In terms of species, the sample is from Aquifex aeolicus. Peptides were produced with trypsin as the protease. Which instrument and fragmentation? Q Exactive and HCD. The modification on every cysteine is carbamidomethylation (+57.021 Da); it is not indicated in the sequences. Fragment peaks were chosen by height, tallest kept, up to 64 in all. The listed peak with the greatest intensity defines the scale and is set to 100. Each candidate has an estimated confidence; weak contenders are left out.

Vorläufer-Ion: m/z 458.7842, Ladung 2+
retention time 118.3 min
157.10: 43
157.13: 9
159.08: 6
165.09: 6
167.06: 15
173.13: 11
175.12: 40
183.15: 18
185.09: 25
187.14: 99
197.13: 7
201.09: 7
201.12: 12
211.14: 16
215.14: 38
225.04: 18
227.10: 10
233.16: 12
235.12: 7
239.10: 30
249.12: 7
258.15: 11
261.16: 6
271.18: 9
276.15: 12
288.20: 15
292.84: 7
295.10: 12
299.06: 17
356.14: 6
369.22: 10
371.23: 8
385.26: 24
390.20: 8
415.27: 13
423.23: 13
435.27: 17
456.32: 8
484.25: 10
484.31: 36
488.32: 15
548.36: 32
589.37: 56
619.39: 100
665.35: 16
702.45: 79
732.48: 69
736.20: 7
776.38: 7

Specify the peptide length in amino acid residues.
Residues: 8.

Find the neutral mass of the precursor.
First m/z − 1.00728, then × 2: 915.554 Da.

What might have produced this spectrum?
SPIALFIR
Conf.: 0.99
Other possibilities: none

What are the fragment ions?
619.39 y5 | 732.48 y6 | 157.10 a2 | 175.12 y1 | 548.36 y4 | 185.09 b2 | 435.27 y3 | 288.20 y2 | 415.27 y7 2+ | 369.22 b4 | 271.18 y2-NH3